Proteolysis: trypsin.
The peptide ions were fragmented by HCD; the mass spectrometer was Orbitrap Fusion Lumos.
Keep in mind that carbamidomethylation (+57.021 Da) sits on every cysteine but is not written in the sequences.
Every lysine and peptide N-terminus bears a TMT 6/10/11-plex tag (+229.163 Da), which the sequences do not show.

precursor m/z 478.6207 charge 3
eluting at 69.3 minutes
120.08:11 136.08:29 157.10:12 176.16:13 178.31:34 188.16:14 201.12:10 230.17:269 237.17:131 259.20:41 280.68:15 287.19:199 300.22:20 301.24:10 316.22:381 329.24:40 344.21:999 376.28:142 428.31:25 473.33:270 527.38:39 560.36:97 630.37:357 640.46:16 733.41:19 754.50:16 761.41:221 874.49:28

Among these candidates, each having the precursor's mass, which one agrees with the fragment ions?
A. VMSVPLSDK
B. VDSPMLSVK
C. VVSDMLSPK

C, that is, VVSDMLSPK.

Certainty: 0.99
Identified fragments: 630.37 [b4]; 473.33 [y2]; 230.17 [cleaved tag]; 761.41 [b5]; 376.28 [y1]; 237.17 [y2++]; 560.36 [y3]; 329.24 [b1]; 874.49 [b6]; 428.31 [b2]; 733.41 [a5]; 280.68 [y3++]; 301.24 [a1]